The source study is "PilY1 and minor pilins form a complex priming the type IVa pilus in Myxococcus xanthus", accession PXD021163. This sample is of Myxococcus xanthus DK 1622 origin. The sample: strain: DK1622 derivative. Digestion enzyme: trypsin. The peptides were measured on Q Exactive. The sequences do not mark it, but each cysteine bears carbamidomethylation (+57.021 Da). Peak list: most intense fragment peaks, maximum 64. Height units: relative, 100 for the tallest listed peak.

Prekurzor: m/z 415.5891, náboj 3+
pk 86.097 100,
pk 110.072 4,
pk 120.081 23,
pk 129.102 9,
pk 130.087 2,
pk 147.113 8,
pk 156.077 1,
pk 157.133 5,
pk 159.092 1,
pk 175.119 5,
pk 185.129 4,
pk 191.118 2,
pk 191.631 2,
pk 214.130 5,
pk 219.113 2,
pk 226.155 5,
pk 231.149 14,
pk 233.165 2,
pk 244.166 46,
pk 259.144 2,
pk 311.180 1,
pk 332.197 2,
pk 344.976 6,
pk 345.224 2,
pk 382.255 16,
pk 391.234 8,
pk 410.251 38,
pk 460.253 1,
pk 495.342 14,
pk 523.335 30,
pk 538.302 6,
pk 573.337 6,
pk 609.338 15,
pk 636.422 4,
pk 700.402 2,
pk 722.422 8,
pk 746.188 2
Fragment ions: y1 +K = 147.11, y2 +P = 244.17, y3 +F = 391.23, y4 +F = 538.30, y5 +A = 609.34, y6 +L = 722.42, b2 +RG = 214.13, b3 +P = 311.18, b4 +V = 410.25, b5 +I = 523.34, b6 +L = 636.42, y1-18 = 129.10, y1-17 = 130.09, y2-18 = 226.16, b7-18^2 = 345.22, a4 = 382.26, a5 = 495.34, internal-LA-28 = 157.13, internal-LA = 185.13, internal-AF-28 = 191.12, internal-AF = 219.11, internal-LAF = 332.20, imm(L/I) = 86.10, imm(F) = 120.08
Best candidate: RGPVILAFFPK
Match confidence: 99%
Elemental formula: C62H97N15O12; Monoisotopic mass: 1243.7441 Da; Mass error: +1.1 ppm; Bonds covered: 9 of 10; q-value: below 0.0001; Measured neutral mass: 1243.745 Da